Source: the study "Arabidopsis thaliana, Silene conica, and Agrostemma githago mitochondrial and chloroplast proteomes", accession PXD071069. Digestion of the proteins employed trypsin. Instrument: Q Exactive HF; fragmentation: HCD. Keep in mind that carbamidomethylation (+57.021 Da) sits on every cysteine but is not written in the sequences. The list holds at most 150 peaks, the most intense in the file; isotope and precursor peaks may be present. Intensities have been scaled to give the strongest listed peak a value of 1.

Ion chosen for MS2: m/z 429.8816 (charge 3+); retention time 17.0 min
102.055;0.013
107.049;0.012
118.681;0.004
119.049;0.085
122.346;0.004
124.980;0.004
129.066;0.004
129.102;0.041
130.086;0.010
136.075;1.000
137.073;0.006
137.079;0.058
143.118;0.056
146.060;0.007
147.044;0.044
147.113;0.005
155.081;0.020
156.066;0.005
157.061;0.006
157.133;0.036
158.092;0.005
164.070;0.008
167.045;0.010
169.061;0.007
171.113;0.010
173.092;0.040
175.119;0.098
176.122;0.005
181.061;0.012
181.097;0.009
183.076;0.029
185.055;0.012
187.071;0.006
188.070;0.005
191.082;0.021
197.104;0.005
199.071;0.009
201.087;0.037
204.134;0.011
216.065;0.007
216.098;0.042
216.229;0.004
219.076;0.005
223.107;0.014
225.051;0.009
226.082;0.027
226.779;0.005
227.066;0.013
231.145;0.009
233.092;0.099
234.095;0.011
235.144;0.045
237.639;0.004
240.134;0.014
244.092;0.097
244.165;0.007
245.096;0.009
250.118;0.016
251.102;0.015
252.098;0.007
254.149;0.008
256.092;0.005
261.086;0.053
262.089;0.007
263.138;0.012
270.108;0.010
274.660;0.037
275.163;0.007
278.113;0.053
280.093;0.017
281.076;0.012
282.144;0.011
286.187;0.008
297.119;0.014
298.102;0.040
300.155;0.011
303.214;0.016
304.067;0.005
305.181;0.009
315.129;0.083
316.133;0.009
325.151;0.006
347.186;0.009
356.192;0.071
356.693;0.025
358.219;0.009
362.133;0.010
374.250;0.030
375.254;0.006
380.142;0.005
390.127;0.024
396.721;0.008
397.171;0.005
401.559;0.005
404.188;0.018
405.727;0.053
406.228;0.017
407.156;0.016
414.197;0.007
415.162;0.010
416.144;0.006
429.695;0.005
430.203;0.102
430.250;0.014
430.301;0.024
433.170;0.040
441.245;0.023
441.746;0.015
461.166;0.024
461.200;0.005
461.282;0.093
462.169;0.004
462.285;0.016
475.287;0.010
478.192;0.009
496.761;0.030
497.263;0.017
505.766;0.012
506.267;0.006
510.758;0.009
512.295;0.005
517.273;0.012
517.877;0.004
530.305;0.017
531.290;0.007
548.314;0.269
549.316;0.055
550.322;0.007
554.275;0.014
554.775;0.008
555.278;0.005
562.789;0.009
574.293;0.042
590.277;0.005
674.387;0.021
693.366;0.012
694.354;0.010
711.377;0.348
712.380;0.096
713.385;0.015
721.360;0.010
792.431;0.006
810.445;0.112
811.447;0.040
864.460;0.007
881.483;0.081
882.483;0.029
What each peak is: 102.055 = immonium E, 136.075 = immonium Y, 137.079 = immonium Y 13C, 143.118 = int AV-CO, 158.092 = y1-NH3, 171.113 = int AV, 173.092 = int EA-CO, 175.119 = y1, 176.122 = y1 13C, 183.076 = int EA-H2O, 201.087 = int EA, 216.098 = int NE-CO, 223.107 = int YS-CO, 226.082 = int NE-H2O, 231.145 = y4^2+, 233.092 = int YS-H2O, 234.095 = int YS-H2O 13C, 235.144 = int VY-CO, 244.092 = int NE, 245.096 = int NE 13C, 250.118 = a2, 251.102 = int YS, 261.086 = b2-NH3, 262.089 = b2-NH3 13C, 263.138 = int VY, 274.660 = y5^2+, 275.163 = y5^2+ 13C, 278.113 = b2, 282.144 = int EAV-H2O, 286.187 = y2-NH3, 297.119 = int NEA-H2O, 300.155 = int EAV, 303.214 = y2, 315.129 = int NEA, 316.133 = int NEA 13C, 347.186 = y6-H2O^2+, 356.192 = y6^2+, 356.693 = y6^2+ 13C, 374.250 = y3, 375.254 = y3 13C, 390.127 = b3-NH3, 396.721 = y7-H2O^2+, 405.727 = y7^2+, 406.228 = y7^2+ 13C, 407.156 = b3, 414.197 = int NEAV, 441.245 = y8^2+, 441.746 = y8^2+ 13C, 461.166 = b4-NH3, 461.282 = y4, 462.169 = b4-NH3 13C, 462.285 = y4 13C, 478.192 = b4, 496.761 = y9-H2O^2+, 497.263 = y9-H2O^2+ 13C, 505.766 = y9^2+, 506.267 = y9^2+ 13C, 530.305 = y5-H2O, 531.290 = y5-NH3, 548.314 = y5, 549.316 = y5 13C, 550.322 = y5 13C2, 554.275 = y10-NH3^2+, 554.775 = y10-NH3^2+ 13C, 555.278 = y10-NH3^2+ 13C2, 562.789 = y10^2+, 693.366 = y6-H2O, 694.354 = y6-NH3, 711.377 = y6, 712.380 = y6 13C, 713.385 = y6 13C2, 792.431 = y7-H2O, 810.445 = y7, 811.447 = y7 13C, 864.460 = y8-NH3, 881.483 = y8, 882.483 = y8 13C
Proposed peptides:
1) YNEAVYSSAKR [almost certain]
Modifications: none | Calculated mass: 1286.6255 Da | Share of listed intensity explained: 79% | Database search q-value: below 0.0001 | From protein: UPF0603 protein At1g54780, chloroplastic (At1g54780, Q9ZVL6) | Position in protein: 211-221 | Observed mass: 1286.623 Da | Residues the ladder does not order: none